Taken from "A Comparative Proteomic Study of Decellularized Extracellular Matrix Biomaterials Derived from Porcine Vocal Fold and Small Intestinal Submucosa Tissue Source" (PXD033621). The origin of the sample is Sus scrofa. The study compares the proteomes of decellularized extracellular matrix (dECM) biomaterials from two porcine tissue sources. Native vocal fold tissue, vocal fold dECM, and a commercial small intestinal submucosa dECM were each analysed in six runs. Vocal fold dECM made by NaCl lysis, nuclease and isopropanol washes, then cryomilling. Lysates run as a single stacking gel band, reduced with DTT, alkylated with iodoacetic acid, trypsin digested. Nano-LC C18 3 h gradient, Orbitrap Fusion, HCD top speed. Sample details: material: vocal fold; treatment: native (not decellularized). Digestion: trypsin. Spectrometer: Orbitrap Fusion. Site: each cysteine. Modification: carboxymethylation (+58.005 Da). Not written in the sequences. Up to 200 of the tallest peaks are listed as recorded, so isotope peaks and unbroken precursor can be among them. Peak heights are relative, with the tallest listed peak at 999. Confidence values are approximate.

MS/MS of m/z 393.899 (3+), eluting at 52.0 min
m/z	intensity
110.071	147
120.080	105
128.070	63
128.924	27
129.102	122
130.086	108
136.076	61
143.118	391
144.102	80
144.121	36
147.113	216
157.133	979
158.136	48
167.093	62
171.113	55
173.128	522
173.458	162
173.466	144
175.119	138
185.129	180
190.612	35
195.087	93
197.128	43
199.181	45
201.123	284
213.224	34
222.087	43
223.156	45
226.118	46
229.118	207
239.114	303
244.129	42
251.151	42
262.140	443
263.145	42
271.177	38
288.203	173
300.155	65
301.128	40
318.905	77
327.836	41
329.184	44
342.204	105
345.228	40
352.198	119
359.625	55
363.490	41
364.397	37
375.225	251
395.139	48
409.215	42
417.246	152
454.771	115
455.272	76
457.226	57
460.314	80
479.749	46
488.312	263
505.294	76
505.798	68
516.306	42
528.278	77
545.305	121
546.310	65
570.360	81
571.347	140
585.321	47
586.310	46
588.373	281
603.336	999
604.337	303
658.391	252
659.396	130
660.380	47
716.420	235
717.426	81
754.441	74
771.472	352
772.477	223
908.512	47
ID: AVTHLLQELR 99%
Modifications: none | Matched intensity: 26% | Measured neutral mass: 1178.675 Da | Residues whose order the peaks leave open: A1-V2
Matched peaks:
110.071 → imm. H
143.118 → a2
144.121 → a2 13C
171.113 → b2
175.119 → y1
271.177 → y2-NH3
288.203 → y2
352.198 → int(THL)
409.215 → b4
417.246 → y3
454.771 → y7++
455.272 → y7++ 13C
505.294 → y8++
505.798 → y8++ 13C
528.278 → y4-NH3
545.305 → y4
546.310 → y4 13C
658.391 → y5
659.396 → y5 13C
754.441 → y6-NH3
771.472 → y6
772.477 → y6 13C